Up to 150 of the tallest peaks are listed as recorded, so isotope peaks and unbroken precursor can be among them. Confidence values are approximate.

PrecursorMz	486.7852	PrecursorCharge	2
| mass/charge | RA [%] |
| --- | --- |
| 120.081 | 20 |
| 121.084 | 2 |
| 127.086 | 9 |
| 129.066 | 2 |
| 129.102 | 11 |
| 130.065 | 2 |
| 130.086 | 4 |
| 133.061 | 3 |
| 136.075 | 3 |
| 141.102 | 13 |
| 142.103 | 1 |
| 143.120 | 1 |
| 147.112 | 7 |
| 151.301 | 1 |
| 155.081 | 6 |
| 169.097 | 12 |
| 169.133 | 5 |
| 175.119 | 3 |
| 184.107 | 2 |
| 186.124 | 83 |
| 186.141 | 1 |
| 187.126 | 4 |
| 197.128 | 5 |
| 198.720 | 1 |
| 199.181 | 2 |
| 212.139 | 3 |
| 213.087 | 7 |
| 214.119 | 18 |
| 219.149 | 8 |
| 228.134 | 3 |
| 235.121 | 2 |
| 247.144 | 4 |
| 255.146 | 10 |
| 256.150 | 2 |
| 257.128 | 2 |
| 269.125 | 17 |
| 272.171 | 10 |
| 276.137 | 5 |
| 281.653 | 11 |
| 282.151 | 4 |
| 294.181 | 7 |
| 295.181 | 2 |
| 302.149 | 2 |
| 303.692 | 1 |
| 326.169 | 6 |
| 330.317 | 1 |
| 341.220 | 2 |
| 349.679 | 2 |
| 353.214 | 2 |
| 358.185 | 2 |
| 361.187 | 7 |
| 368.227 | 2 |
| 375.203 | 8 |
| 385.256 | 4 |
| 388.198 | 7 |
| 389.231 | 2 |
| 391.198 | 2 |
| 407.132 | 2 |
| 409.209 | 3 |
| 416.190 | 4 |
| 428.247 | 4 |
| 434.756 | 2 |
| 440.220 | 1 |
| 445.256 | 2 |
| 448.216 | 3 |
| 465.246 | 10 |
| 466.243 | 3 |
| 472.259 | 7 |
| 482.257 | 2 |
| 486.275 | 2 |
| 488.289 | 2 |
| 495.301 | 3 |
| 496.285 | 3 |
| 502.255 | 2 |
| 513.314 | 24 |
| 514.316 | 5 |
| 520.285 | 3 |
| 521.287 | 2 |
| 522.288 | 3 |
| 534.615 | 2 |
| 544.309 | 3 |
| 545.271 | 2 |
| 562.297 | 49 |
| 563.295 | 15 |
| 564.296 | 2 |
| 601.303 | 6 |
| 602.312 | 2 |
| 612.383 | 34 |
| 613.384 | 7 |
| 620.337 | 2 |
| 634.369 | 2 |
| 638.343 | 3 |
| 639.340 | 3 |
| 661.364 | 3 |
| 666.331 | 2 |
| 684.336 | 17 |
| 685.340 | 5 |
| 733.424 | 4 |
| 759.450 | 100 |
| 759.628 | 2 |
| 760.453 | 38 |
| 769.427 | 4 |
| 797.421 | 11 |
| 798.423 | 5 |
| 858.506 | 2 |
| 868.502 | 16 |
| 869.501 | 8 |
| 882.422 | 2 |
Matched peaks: 120.081 imm. F; 121.084 imm. F isotope; 175.119 y(1); 186.124 a(2); 187.126 a(2) isotope; 214.119 b(2); 219.149 int. VF-CO; 228.134 int. VQ; 247.144 int. VF; 255.146 y(2)-NH3; 256.150 y(2)-NH3 isotope; 272.171 y(2); 341.220 int. VQL; 361.187 b(3); 368.227 y(3)-NH3; 375.203 int. FVQ; 385.256 y(3); 488.289 int. FVQL; 495.301 y(4)-H2O; 496.285 y(4)-NH3; 513.314 y(4); 514.316 y(4) isotope; 612.383 y(5); 613.384 y(5) isotope; 759.450 y(6); 760.453 y(6) isotope
Possible sequences: {"NVFVQLPR": "99%"}
PTMs: none
Molecular formula: C45H73N13O11
Calculated monoisotopic mass: 971.5553 Da
Precursor error: +0.6 ppm
Explained intensity: 50%
Source protein: Insulin-like growth factor-binding protein complex acid labile subunit (IGFALS, P35858)
Residues: 236-243
Species: Homo sapiens
Precursor neutral mass: 971.556 Da
Termini: one end was not made by the enzyme
Residues whose order the peaks leave open: N1-V2

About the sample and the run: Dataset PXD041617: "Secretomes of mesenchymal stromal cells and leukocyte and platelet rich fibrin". Sample: Homo sapiens. Conditions of this sample: material: L-PRF conditioned medium; extract: conditioned medium, 3 kDa ultrafiltration. Enzyme: trypsin. Note that the data were acquired on LTQ Orbitrap Elite with HCD fragmentation.